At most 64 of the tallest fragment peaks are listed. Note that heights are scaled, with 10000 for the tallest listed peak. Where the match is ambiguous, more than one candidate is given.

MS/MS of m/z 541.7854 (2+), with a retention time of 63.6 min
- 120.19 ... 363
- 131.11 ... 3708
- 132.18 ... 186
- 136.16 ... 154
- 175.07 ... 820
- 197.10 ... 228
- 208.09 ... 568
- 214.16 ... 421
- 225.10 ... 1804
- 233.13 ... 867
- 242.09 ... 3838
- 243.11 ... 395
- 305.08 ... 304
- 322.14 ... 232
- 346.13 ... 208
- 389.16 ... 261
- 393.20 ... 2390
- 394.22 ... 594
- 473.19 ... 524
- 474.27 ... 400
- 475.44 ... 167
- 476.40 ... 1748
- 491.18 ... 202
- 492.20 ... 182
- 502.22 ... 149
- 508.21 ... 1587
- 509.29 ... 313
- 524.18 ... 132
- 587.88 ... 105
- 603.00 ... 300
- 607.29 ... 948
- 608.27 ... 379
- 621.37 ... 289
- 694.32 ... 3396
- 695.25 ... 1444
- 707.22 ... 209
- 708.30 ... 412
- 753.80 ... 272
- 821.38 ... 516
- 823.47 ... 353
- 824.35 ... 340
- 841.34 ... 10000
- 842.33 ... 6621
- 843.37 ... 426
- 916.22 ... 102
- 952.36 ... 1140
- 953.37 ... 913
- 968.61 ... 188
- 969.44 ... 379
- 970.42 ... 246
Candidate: LQFSVDAFR [99%]
Precursor mass error: +0.6 ppm
Matched intensity: 77%
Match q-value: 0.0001
Order not fixed by the main ion series: none
Fragment assignments: 841.34 y7, 842.33 y7 13C, 242.09 b2, 694.32 y6, 393.20 y3, 225.10 b2-NH3, 476.40 y8-H2O^2+ or b4, 508.21 y4, 695.25 y6 13C, 952.36 y8-NH3, 607.29 y5, 175.07 y1, 394.22 y3 13C, 214.16 a2, 608.27 y5 13C, 969.44 y8, 120.19 immonium F, 823.47 y7-H2O, 509.29 y4 13C, 305.08 y2-NH3, 389.16 b3, 970.42 y8 13C, 322.14 y2, 491.18 y4-NH3

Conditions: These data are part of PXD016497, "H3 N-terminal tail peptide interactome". The biological source of the sample is Xenopus laevis. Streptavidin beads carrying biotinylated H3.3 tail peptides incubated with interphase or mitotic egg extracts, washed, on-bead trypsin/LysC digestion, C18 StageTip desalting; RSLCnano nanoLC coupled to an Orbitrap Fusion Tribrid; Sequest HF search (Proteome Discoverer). Recorded for this sample: material: egg extract; extract: biotinylated H3.3 N-terminal tail peptide pull-down, streptavidin beads. Peptides were produced with trypsin as the protease. MS2 fragmentation method: HCD. Fragment masses are of low resolution, good to about 0.5 m/z.